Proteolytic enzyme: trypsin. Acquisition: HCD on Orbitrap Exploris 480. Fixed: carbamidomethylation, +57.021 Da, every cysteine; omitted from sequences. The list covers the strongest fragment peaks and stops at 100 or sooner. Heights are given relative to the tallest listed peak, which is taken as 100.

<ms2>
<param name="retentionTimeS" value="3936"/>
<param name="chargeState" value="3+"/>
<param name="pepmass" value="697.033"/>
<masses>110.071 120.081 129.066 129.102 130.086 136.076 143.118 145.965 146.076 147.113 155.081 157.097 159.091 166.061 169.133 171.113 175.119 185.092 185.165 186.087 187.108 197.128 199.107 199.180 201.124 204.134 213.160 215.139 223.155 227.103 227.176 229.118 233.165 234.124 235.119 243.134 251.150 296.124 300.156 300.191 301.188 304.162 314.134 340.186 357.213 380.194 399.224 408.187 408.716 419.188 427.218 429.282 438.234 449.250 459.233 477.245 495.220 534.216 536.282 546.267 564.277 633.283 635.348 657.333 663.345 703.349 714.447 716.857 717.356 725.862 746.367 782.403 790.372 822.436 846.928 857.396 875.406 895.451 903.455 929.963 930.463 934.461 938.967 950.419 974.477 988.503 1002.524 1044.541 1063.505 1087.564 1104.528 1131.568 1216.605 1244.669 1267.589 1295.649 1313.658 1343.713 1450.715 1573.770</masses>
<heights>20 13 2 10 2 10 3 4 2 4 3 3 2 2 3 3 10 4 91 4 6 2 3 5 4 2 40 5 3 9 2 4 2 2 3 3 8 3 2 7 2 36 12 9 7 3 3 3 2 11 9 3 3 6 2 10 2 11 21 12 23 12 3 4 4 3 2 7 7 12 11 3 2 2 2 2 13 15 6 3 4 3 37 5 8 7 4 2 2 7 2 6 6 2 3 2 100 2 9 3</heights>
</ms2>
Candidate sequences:
- IVSPELHPELVELVDDER (99%)
Modifications: none
Calculated monoisotopic mass: 2088.0739 Da
Explained intensity: 73%
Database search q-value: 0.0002
Neutral mass: 2088.077 Da
Stretches of unproven order: none
Fragment annotation: y1+ +R (175.119), y2+ +E (304.162), y3+ +D (419.188), y4+ +D (534.216), y5+ +V (633.283), y6+ +L (746.367), y7+ +E (875.406), y8+ +V (974.477), y9+ +L (1087.564), y10+ +E (1216.605), y11+ +P (1313.658), y11++ (657.333), y12+ +H (1450.715), y12++ (725.862), y13++ +L (782.403), y14++ +E (846.928), y15++ +P (895.451), y16++ +S (938.967), y17++ +V (988.503), b2+ +IV (213.160), b3+ +S (300.191), b9+ (1002.524), b12+ +LVE (1343.713), y7-H2O+ (857.396), y11-H2O+ (1295.649), y12-H2O++ (716.857), y16-H2O++ (929.963), a2+ (185.165), int(SP-CO) (157.097), int(SP) (185.092), int(VS) (187.108), int(PE-CO) (199.107), int(VE-CO) (201.124), int(EL-CO) (215.139), int(LH-CO) (223.155), int(PE) (227.103), int(VE) (229.118), int(HP) (235.119), int(EL) (243.134), int(LH) (251.150), int(SPE-H2O) (296.124), int(SPE) (314.134), int(PEL) (340.186), int(ELH) (380.194), int(SPEL) (427.218), int(PELH) (477.245), imm. H (110.071), y12-H2O++ isotope (717.356), y16-H2O++ isotope (930.463)